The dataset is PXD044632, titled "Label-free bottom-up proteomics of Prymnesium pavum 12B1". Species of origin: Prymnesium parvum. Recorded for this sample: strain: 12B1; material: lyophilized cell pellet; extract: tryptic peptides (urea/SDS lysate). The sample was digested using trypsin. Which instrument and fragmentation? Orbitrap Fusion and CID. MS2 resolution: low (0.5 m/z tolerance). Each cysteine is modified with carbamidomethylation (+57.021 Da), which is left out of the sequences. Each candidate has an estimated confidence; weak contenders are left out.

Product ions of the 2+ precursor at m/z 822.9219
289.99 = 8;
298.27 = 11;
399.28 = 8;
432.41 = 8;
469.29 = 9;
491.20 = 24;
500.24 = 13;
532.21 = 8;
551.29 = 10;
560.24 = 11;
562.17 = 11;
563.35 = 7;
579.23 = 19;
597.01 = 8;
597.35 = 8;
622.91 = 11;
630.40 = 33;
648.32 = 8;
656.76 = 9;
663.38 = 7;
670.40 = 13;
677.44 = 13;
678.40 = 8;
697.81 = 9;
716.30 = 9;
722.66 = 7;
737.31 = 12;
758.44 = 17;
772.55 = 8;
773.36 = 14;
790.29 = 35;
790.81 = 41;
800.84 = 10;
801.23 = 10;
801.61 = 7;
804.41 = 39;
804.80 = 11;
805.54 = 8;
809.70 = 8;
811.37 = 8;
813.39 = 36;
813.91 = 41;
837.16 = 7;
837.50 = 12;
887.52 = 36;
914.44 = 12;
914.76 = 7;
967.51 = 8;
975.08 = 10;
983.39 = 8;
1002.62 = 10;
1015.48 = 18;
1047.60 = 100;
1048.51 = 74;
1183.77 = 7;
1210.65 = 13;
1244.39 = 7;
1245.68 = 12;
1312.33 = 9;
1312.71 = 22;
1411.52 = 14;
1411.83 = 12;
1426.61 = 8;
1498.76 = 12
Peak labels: y(6) = 630.40 | y(8) = 887.52 | y(9) = 1002.62 | y(11)^2+ = 622.91 | b(7) = 758.44 | b(8) = 914.44 | b(9) = 1015.48 | b(11) = 1183.77 | b(12) = 1312.71 | b(13) = 1411.83 | b(14) = 1498.76 | prec-18^2+ = 813.91
Peptide candidates:
1. SIAEELDRTPAEVSK	99%
Mods: none | Monoisotopic mass: 1643.8366 Da | Precursor mass error: -4.5 ppm | Intensity explained: 23% | Bond coverage: 9 of 14 | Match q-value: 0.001 | Residues the ladder does not order: S1-E4, E5-L6, P10-A11